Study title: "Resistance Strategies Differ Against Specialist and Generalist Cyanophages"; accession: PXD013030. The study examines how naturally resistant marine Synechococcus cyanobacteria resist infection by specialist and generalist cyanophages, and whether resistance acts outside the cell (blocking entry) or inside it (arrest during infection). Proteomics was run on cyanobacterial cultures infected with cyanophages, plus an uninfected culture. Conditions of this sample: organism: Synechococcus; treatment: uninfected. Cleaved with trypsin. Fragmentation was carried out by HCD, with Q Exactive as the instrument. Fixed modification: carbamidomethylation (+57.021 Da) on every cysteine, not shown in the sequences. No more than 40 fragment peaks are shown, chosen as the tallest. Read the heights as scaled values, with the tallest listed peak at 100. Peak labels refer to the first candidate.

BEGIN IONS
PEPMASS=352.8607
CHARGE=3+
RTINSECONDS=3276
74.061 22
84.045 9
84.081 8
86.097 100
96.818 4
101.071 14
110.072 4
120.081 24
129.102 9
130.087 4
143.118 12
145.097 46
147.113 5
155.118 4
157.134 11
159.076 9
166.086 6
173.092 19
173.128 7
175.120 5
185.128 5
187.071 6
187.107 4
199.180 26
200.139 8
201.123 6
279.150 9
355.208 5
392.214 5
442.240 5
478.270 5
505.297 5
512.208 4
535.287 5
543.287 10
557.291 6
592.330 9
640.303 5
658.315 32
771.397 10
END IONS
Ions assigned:
147.113 y1
74.061 y1^2
355.208 y3
442.240 y4
543.287 y5
658.315 y6
771.397 y7
173.092 b2
129.102 y1-H2O
130.087 y1-NH3
200.139 y2-H2O
201.123 y2-NH3
640.303 y6-H2O
145.097 a2
157.134 internal-AL-CO
185.128 internal-AL
84.081 immonium K-NH3
86.097 immonium L/I
110.072 immonium H
Putative IDs:
- TALIDTSHAK	very high
Elemental formula: C45H77N13O16
Monoisotopic mass: 1055.5611 Da
Precursor error: -0.8 ppm
Share of listed intensity explained: 64%
Neutral mass: 1055.560 Da
Order not shown by the fragments: T1-A2, H8-A9